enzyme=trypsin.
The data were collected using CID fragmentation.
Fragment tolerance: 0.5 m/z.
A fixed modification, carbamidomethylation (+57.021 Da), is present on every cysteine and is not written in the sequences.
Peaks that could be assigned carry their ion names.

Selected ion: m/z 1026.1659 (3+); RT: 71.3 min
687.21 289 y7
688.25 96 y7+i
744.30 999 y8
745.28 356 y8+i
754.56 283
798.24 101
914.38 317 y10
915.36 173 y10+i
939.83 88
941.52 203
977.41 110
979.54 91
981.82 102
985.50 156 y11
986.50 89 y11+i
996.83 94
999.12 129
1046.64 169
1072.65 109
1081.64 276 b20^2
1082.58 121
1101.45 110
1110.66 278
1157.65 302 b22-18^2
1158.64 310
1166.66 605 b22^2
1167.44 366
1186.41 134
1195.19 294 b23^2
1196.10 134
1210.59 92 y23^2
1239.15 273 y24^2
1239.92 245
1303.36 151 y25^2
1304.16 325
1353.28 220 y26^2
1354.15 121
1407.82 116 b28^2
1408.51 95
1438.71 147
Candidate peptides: {"VTGLVEGNEYEFHVMAENAAGIGPASGISR picked at isotope +1": 0.85}
Chemical formula: C133H207N37O45S; Matched intensity: 55%